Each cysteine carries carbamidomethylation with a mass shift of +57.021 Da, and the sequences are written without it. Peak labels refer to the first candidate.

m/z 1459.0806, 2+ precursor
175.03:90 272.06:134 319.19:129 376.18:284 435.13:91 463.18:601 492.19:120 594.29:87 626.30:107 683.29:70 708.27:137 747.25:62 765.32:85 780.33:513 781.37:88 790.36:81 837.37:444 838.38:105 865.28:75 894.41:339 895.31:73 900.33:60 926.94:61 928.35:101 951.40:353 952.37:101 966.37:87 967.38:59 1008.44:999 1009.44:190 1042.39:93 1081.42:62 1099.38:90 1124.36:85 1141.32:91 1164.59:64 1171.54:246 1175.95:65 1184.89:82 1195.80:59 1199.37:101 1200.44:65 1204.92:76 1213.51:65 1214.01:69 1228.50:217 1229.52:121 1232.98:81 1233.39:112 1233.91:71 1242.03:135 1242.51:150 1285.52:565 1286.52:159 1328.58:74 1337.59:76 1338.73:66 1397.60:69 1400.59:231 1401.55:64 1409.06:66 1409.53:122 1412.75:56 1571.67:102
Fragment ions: 175.03 y1 +R, 319.19 y3 +GS, 376.18 y4 +G, 463.18 y5 +S, 626.30 y6 +Y, 683.29 y7 +G, 780.33 y8 +P, 837.37 y9 +G, 894.41 y10 +G, 951.40 y11 +G, 1008.44 y12 +G, 1171.54 y13 +Y, 1228.50 y14 +G, 1285.52 y15 +G, 1400.59 y16 +D, 1571.67 y18 +GN, 1141.32 y25^2+, 1184.89 y26^2+ +S, 1213.51 y27^2+ +G, 1242.03 y28^2+ +G, 1409.53 y32^2+, 272.06 b4, 435.13 b5 +Y, 492.19 b6 +G, 865.28 b11, 1199.37 b14 +YNG, 1175.95 y26-18^2+, 1232.98 y28-18^2+, 790.36 b10-18, 1124.36 b13-18, 1328.58 b15-18, 781.37 y8 isotope, 838.38 y9 isotope, 895.31 y10 isotope, 952.37 y11 isotope, 1009.44 y12 isotope, 1200.44 b14 isotope, 1229.52 y14 isotope, 1286.52 y15 isotope, 1401.55 y16 isotope
Potential peptides: {"(+43.01)-GGGGYGGSGDGYNGFGNDGGYGGGGPGYSGGSR": "75%", "something else": "25%"}

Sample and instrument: The sample material stems from Homo sapiens. The proteins were cleaved with trypsin. Acquisition details: instrument Orbitrap Fusion Lumos, fragmentation HCD. Fragments were measured at unit resolution, so match them within 0.5 m/z.